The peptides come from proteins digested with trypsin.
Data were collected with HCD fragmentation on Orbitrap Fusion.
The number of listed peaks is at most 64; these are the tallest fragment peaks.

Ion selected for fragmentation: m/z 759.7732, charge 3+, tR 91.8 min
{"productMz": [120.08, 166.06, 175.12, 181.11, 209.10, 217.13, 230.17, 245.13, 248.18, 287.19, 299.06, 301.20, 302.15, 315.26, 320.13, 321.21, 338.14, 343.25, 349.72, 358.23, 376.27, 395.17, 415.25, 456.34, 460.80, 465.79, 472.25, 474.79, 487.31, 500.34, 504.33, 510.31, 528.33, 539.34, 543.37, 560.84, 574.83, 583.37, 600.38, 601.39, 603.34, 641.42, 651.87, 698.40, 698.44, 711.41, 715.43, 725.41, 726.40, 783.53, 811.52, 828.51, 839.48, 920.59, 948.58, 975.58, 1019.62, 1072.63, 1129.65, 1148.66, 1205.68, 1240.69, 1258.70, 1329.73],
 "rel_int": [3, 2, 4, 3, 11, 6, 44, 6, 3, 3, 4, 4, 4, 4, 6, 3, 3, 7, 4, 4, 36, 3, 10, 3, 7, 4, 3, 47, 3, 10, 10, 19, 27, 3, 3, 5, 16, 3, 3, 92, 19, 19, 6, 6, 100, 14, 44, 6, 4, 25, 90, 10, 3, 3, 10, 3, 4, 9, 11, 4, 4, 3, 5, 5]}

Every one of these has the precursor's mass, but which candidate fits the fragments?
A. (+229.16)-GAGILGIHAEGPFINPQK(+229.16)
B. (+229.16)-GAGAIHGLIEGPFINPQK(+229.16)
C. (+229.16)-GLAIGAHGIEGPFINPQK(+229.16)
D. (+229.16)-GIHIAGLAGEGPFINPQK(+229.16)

Choice A ((+229.16)-GAGILGIHAEGPFINPQK(+229.16)). Compare the matched b and y ions: 28 for A, 21 for B, 20 for C and 19 for D.

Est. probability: 99%
Fragment ions:
376.27 → y1 +K(+229.16)
504.33 → y2 +Q
601.39 → y3 +P
301.20 → y3^2
715.43 → y4 +N
828.51 → y5 +I
975.58 → y6 +F
1072.63 → y7 +P
1129.65 → y8 +G
1258.70 → y9 +E
1329.73 → y10 +A
287.19 → b1 +(+229.16)-G
358.23 → b2 +A
415.25 → b3 +G
528.33 → b4 +I
641.42 → b5 +L
698.44 → b6 +G
811.52 → b7 +I
948.58 → b8 +H
474.79 → b8^2
1019.62 → b9 +A
510.31 → b9^2
1148.66 → b10 +E
574.83 → b10^2
1205.68 → b11 +G
603.34 → b11^2
651.87 → b12^2 +P
725.41 → b13^2 +F
487.31 → y2-17
583.37 → y3-18
698.40 → y4-17
1240.69 → y9-18
465.79 → b8-18^2
500.34 → a4
783.53 → a7
920.59 → a8
181.11 → internal HA-28
209.10 → internal HA
217.13 → internal PF-28
245.13 → internal PF
302.15 → internal GPF
320.13 → internal HAE-18
338.14 → internal HAE
395.17 → internal HAEG
472.25 → internal PFIN
120.08 → imm. F
230.17 → intact tag